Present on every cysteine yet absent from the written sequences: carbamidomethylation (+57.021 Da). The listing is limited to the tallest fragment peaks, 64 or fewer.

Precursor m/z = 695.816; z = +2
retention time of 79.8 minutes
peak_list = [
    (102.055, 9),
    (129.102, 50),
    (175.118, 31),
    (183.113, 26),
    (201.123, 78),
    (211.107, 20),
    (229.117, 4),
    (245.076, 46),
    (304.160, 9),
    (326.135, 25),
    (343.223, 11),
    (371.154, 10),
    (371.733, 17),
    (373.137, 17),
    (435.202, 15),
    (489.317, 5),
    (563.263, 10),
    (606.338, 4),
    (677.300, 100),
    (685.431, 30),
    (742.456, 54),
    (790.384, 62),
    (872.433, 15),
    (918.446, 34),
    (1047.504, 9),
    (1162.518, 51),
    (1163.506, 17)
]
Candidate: EVDEQINQMER
Assignment confidence: confident, 99%
Modifications: none
Molecular formula: C55H91N17O23S
Theoretical neutral mass: 1389.6194 Da
Bonds covered: 9 of 10
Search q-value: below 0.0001
Observed mass: 1389.617 Da
Interpreted peaks: a(1) (102.055) | y(1) (175.118) | a(2) (201.123) | b(2)-H2O (211.107) | b(2) (229.117) | int(DE) (245.076) | y(2) (304.160) | b(3)-H2O (326.135) | int(DEQ) (373.137) | y(3) (435.202) | y(4) (563.263) | y(5) (677.300) | y(6) (790.384) | y(7) (918.446) | y(8) (1047.504) | y(9) (1162.518)

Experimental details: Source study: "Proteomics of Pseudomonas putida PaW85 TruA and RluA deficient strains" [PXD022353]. Species of origin: Pseudomonas putida KT2440. Conditions of this sample: strain: PaW85 (KT2440 isogenic); material: whole cells; genotype: truA deletion; medium: M9 glucose + casamino acids; time: mid-log phase. The sample was digested using trypsin. These spectra were measured on LTQ Orbitrap XL.